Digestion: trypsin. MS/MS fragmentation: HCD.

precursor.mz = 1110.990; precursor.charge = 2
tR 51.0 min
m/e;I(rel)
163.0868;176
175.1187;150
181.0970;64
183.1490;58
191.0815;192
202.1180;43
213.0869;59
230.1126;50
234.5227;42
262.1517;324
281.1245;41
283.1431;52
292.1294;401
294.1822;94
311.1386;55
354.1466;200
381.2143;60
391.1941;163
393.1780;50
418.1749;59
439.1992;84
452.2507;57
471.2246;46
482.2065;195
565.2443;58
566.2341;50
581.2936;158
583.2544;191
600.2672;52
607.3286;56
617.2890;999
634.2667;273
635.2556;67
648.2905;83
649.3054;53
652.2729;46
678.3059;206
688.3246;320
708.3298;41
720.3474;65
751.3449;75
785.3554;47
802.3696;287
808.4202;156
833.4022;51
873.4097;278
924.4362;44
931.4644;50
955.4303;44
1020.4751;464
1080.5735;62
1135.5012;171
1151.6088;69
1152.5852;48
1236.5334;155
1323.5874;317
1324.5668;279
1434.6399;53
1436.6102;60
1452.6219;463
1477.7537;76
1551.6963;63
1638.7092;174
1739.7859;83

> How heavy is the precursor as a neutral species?
2219.965 Da, i.e. (m/z − 1.00728) × 2.

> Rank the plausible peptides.
[+43.0058]-FYQTSVESTDFANAPEESR (0.99)

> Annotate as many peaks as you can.
y1	175.12
y2	262.15
y3	391.19
y5	617.29
y6	688.32
y7	802.37
y8	873.41
y9	1020.48
y10	1135.50
y11	1236.53
y12	1323.59
y13	1452.62
y14	1551.70
y15	1638.71
y16	1739.79
b1	191.08
b2	354.15
b3	482.21
b4	583.25
y5-NH3	600.27
y7-NH3	785.36
b4-H2O	565.24
b4-NH3	566.23
b5-H2O	652.27
b6-H2O	751.34
a1	163.09
int QT-CO	202.12
int QT	230.11
int YQ	292.13
int YQT	393.18

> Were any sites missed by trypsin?
It has none.

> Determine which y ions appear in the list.
y1, y2, y3, y5, y6, y7, y8, y9, y10, y11, y12, y13, y14, y15 and y16.

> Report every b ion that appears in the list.
b1, b2, b3 and b4.